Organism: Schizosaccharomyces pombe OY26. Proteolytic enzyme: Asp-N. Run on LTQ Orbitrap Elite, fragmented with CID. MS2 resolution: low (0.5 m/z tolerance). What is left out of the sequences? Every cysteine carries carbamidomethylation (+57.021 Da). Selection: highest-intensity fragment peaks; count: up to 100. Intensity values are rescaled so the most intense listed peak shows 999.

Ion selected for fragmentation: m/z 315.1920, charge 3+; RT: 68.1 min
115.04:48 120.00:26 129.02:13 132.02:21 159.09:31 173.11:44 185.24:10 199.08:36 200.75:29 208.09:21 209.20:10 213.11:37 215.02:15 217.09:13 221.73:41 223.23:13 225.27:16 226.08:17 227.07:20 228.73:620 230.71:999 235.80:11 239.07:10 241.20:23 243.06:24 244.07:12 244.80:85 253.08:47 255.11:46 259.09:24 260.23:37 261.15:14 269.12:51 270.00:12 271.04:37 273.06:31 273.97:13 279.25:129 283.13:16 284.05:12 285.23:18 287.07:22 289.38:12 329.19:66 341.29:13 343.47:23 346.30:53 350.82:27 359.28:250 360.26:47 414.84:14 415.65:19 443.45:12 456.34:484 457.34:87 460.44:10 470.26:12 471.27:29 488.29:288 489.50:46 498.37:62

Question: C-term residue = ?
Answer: Leucine or isoleucine, i.e. L/I.

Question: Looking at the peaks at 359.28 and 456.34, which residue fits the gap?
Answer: Between the peaks lies a gap of 97.06, matching proline (P), for which the residue mass is 97.05.

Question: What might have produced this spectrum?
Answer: DKPFPVKL (confident)

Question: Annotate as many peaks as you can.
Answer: 120.00 Imm-F, 228.73 y(4)^2, 244.80 b(4)^2, 260.23 y(2), 359.28 y(3), 360.26 y(3) isotope, 456.34 y(4), 457.34 y(4) isotope, 488.29 b(4)

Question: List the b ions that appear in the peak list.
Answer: b4.

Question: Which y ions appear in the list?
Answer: y2, y3 and y4.